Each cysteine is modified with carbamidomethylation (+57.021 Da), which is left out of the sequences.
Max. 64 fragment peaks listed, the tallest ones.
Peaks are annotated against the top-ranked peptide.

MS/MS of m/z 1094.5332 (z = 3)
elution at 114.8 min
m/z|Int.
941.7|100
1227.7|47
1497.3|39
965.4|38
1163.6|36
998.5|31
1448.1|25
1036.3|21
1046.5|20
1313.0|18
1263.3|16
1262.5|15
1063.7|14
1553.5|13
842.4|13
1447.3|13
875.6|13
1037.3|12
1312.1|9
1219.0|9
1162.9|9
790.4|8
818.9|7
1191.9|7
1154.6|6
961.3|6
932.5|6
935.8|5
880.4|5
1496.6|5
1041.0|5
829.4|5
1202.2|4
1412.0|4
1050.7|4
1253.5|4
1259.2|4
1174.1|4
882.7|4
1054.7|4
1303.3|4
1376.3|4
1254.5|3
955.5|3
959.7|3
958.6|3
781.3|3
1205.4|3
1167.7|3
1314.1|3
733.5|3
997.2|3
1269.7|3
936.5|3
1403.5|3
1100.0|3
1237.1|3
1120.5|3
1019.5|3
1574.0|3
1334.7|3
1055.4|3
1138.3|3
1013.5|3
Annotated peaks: 829.4 y9; 880.4 b7; 1162.9 b20 2+; 1262.5 b23 2+; 842.4 b23 3+; 1312.1 b24 2+; 1376.3 b25 2+; 941.7 b26 3+; 1447.3 b27 2+; 965.4 b27 3+; 998.5 b28 3+; 1553.5 b29 2+; 1334.7 b11-H2O; 1036.3 b29 3+ or y30-H2O 3+
Sequences that fit:
1. (+42.01)-DFFNGKEPCKSINPDEAVAYGAAVQAAVLTG | 80%

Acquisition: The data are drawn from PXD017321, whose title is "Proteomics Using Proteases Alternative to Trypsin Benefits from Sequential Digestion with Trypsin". Source organism: Schizosaccharomyces pombe OY26. Experimental condition: strain: oy26; material: whole cell lysate; extract: in-gel digest with AspN. Digested with Asp-N. Setup: LTQ Orbitrap Elite, CID. Fragments were measured at unit resolution, so match them within 0.5 m/z.